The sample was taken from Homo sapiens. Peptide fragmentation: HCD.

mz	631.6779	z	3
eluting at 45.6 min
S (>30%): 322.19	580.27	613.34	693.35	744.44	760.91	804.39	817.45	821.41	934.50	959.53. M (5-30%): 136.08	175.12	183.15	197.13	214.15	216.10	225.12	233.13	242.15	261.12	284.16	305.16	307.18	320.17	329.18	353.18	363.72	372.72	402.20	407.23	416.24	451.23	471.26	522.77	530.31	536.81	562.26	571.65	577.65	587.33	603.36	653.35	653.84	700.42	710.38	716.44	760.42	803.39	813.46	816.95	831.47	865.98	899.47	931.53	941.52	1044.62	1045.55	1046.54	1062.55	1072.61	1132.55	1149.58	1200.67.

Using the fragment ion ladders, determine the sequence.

The 3+ precursor at m/z 631.6779 corresponds to a neutral mass of 1892.012 Da.

Stepping through the y ions from the C-terminus, beginning from water plus a proton (19.018):
y1 175.12: +156.10 = R
y2 322.19: +147.07 = F
y3 451.23: +129.04 = E
y4 580.27: +129.04 = E
y5 693.35: +113.08 = L/I
y6 821.41: +128.06 = Q
y7 934.50: +113.09 = L/I
y8 1062.55: +128.05 = Q
y9 1149.58: +87.03 = S
Taking the last y ion from MH+ leaves 743.44 = a gap of unknown composition

b series read N-terminus first; origin at a proton (1.007):
b2 320.17: +319.16 = a gap that fits R + Y (order open)
b4 530.31: +210.14 = a gap that fits L/I + P (order open)
b6 744.44: +214.13 = a gap that fits L/I + T (order open)
b7 831.47: +87.03 = S
b8 959.53: +128.06 = Q
b9 1072.61: +113.08 = L/I
b10 1200.67: +128.06 = Q

Putting the steps together: [319.16][210.14][214.13]SQLQLEEFR. This is not a full sequence. I and L are not distinguished.

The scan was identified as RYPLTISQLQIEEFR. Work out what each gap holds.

319.16 = RY (calculated 319.164)
210.14 = PL (calculated 210.137)
214.13 = TI (calculated 214.132)
Its calculated mass is 1892.016 Da, and the precursor gives 1892.012.

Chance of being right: 0.99
Fragment ions: 821.41 (y6), 693.35 (y5), 959.53 (b8), 580.27 (y4), 934.50 (y7), 744.44 (b6), 613.34 (b5-H2O), 322.19 (y2), 804.39 (y6-NH3), 451.23 (y3), 530.31 (b4), 216.10 (SQ internal), 716.44 (a6), 1149.58 (y9), 831.47 (b7), 813.46 (b7-H2O), 175.12 (y1), 363.72 (b6-H2O 2+), 1062.55 (y8), 1072.61 (b9), 242.15 (QL internal), 407.23 (b7-H2O 2+), 402.20 (y6-H2O 2+), 931.53 (a8), 320.17 (b2), 416.24 (b7 2+), 136.08 (Y immonium), 1200.67 (b10), 1044.62 (a9), 562.26 (y4-H2O), 536.81 (b9 2+), 372.72 (b6 2+), 307.18 (b5-H2O 2+), 522.77 (y8-H2O 2+), 329.18 (ISQ internal), 261.12 (YP internal), 233.13 (YP-CO internal), 471.26 (b8-H2O 2+), 305.16 (y2-NH3), 214.15 (QL-CO internal), 941.52 (b8-H2O)